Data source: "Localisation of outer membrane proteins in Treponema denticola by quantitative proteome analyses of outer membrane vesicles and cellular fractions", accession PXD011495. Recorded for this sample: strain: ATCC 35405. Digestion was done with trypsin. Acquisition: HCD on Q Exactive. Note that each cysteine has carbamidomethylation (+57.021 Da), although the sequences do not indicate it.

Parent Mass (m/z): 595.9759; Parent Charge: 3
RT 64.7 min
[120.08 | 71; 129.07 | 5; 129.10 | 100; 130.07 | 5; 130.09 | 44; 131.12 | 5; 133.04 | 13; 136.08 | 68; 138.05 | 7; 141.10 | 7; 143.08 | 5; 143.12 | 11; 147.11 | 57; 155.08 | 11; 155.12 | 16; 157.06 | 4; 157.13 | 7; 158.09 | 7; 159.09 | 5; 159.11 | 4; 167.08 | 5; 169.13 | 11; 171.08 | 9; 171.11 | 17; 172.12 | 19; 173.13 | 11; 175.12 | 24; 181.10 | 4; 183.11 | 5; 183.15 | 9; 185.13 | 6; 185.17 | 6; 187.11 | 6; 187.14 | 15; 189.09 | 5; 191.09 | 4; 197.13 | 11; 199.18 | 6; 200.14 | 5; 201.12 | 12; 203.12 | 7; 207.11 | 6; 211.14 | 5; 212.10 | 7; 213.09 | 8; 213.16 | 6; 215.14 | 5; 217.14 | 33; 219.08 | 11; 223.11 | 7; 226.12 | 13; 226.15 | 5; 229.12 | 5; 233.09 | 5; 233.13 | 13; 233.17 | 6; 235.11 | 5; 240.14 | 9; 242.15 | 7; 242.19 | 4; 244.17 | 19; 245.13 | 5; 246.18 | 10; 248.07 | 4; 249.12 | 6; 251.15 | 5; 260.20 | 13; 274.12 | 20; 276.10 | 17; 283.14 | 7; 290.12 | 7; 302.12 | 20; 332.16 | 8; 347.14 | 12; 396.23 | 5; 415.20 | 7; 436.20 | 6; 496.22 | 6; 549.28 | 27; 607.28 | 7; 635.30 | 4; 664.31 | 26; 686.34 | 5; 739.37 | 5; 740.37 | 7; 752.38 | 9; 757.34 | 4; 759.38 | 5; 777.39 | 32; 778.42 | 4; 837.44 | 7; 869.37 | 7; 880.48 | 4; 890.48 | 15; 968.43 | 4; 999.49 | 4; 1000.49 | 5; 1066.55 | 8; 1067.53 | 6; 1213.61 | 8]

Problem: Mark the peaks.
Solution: F immonium at 120.08; y1-H2O+ at 129.10; y1-NH3+ at 130.09; Y immonium at 136.08; a2+ at 143.12; y1+ at 147.11; b2+ at 171.11; y3++ at 173.13; b3+ at 242.15; y2+ at 246.18; int GAM(ox) at 276.10; int AM(ox)A at 290.12; int GAM(ox)A at 347.14; b5-CH4SO+ at 396.23; y6+ at 752.38; b8-H2O+ at 759.38; b8+ at 777.39; y7+ at 880.48; y9+ at 1066.55; y10+ at 1213.61

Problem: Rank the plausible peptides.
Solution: IGAM(ox)ALFGEKYEDVVK
Certainty: 99%

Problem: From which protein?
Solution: Alanine--tRNA ligase (alaS, P61708), residues 538 to 553.

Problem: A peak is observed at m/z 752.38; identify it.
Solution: The peak at m/z 752.38 comes from y6+, that is, the last 6 residues (YEDVVK), charge 1+.